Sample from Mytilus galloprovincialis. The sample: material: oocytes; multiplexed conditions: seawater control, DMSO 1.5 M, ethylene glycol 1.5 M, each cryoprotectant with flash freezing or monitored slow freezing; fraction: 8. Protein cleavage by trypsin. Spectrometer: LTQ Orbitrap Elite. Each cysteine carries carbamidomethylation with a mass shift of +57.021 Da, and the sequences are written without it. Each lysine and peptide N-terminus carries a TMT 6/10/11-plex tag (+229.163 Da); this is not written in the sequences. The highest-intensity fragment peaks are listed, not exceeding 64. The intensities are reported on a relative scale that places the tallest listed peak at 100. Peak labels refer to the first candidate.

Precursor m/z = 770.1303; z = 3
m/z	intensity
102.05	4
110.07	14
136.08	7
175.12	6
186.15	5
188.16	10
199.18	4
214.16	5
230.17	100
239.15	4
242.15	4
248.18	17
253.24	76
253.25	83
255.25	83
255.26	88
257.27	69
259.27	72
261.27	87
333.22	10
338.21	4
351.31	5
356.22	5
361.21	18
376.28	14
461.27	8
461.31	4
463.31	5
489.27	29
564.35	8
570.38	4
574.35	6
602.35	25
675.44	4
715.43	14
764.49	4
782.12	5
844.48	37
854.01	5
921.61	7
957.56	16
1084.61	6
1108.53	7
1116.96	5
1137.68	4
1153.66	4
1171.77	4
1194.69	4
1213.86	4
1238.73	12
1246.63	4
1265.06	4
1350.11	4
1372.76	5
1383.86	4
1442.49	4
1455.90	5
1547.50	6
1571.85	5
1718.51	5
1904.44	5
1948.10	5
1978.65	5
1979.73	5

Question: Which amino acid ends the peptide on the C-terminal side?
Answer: Residue: lysine (K).

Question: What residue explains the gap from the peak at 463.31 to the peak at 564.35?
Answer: Gap: 101.04 | Match: threonine (T) | Residue mass: 101.05

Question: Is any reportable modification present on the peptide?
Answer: Modifications to report: none.

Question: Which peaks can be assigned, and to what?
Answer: 376.28 y1, 463.31 y2, 564.35 y3, 921.61 y4, 461.31 y4 2+, 1137.68 y6, 1238.73 y7, 854.01 y11 2+, 361.21 b1, 489.27 b2, 602.35 b3, 715.43 b4, 844.48 b5, 957.56 b6, 333.22 a1, 461.27 a2, 574.35 a3, 338.21 int(LLE-H2O), 356.22 int(LLE), 102.05 immonium E, 230.17 tag ion

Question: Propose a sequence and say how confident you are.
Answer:
1. MQLLEIITTDKTSK (prob. 0.99)

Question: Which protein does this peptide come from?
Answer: Trifunctional enzyme subunit alpha, mitochondrial (MGAL_10B033388, A0A8B6CMG1), residues 507 to 520.